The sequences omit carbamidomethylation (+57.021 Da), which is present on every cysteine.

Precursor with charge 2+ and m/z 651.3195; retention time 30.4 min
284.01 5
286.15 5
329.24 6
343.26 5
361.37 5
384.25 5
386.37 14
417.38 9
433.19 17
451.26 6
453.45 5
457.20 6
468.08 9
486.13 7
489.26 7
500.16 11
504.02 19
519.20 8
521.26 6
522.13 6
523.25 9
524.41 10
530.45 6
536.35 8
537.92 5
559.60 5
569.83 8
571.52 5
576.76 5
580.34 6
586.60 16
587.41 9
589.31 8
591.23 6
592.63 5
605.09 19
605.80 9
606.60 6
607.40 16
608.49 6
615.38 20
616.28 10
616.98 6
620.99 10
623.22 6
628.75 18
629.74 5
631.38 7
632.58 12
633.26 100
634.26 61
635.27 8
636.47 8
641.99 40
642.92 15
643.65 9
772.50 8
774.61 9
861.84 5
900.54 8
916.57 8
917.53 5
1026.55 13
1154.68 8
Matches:
1) AAASTGAEGEAPAAK (prob. 99%)
Molecular formula: C53H88N16O22; Theoretical neutral mass: 1300.6259 Da; Share of listed intensity explained: 16%; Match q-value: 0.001; Observed mass: 1300.624 Da; Stretches of unproven order: A1-T5, G6-A7, E10-A11, P12-K15
Peak assignments: 386.37 y4, 586.60 y6, 643.65 y7, 772.50 y8, 900.54 y10, 530.45 b7, 916.57 b11, 384.25 b5-H2O, 641.99 precursor-H2O²⁺, 917.53 b11 M+1

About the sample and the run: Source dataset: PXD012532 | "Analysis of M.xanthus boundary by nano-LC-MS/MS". Sample source (organism): Myxococcus xanthus DK 1622. Digestion enzyme: trypsin. Acquisition: CID on LTQ Orbitrap Velos. Fragment tolerance: 0.5 m/z.